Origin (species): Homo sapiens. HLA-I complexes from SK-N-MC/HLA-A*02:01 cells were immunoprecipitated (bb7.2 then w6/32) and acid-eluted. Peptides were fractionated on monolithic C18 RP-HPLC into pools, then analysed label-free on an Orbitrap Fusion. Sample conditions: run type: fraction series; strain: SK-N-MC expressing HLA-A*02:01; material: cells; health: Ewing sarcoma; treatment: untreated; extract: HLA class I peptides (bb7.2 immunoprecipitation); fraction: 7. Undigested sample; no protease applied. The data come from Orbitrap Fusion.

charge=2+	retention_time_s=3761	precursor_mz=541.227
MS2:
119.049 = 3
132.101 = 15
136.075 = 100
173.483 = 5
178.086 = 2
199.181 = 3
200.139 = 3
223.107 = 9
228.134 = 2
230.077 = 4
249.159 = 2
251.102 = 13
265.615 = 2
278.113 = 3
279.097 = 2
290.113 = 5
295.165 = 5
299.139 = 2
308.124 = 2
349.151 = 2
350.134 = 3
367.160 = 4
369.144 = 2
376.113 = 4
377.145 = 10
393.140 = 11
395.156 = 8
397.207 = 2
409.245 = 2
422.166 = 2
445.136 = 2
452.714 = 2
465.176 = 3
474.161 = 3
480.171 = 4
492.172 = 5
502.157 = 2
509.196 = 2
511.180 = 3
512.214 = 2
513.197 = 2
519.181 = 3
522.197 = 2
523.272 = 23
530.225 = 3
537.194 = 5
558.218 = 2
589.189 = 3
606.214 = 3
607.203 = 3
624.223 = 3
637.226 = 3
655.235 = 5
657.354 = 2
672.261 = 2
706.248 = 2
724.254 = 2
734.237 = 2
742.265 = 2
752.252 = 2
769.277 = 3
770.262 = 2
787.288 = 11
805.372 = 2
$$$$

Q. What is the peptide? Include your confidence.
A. YSGSYNDYL
Match confidence: 0.99

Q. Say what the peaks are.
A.
132.101,y1
295.165,y2
251.102,b2
308.124,b3
395.156,b4
558.218,b5
672.261,b6
787.288,b7
290.113,b3-H2O
377.145,b4-H2O
655.235,b6-NH3
769.277,b7-H2O
770.262,b7-NH3
223.107,a2
367.160,a4
530.225,a5
230.077,int. ND
278.113,int. YN
279.097,int. DY
393.140,int. YND
422.166,int. GSYN
480.171,int. SYND
136.075,imm(Y)

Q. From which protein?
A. RNA-binding protein 14 (RBM14, Q96PK6), residues 648 to 656.